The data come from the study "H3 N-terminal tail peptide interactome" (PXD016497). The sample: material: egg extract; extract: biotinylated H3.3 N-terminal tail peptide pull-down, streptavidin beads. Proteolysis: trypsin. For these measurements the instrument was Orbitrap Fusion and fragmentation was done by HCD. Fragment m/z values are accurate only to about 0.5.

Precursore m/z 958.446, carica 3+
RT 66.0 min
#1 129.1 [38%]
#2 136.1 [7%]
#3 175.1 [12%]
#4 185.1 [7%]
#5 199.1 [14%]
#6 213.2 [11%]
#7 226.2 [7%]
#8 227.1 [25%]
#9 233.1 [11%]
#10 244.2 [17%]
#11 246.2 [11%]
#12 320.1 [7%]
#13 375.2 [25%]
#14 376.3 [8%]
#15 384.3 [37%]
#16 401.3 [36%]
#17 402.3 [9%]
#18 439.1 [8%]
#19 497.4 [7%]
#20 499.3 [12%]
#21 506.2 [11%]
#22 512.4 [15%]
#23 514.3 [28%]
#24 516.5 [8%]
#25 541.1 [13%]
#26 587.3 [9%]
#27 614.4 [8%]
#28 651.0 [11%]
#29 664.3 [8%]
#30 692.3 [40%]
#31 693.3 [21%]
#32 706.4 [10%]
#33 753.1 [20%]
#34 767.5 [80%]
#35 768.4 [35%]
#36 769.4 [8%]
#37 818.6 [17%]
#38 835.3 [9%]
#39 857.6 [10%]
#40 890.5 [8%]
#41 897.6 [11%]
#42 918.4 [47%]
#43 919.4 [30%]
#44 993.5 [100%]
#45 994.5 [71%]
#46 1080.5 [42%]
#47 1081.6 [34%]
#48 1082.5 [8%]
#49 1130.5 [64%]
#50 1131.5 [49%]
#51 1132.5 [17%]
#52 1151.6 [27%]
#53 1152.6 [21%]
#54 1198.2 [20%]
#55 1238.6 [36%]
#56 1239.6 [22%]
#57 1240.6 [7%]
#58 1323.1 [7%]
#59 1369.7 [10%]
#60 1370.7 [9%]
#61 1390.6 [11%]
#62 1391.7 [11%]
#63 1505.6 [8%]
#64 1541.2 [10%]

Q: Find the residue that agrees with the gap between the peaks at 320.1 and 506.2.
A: The separation is 186.1, consistent with tryptophan (W) at residue mass 186.1.

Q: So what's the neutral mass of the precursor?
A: The value is 2872.316 Da, the product of (m/z − 1.00728) and 3.

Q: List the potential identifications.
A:
  RYWGEPEPDPYNMSASPEPGVLPER: confident, 99%

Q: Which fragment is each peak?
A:
993.5,y9
767.5,y7
994.5,y9 iso1
1130.5,b9
1131.5,b9 iso1
918.4,b7
1080.5,y10
692.3,b5
129.1,a1
384.3,y7^2
401.3,y3
1238.6,y12
768.4,y7 iso1
1081.6,y10 iso1
919.4,b7 iso1
514.3,y4
1151.6,y11
1239.6,y12 iso1
1152.6,y11 iso1
693.3,b5 iso1
753.1,b12^2
818.6,b13^2
541.1,y10^2
175.1,y1
897.6,b15^2
1390.6,b11
1391.7,b11 iso1
506.2,b3
1369.7,y13
402.3,y3 iso1
1370.7,y13 iso1
614.4,b10^2
664.3,a5
320.1,b2
136.1,imm Y

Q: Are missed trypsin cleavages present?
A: 1 found, after R1.

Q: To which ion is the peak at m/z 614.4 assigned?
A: m/z 614.4 corresponds to b10^2, i.e. the first 10 residues (RYWGEPEPDP), charge 2+.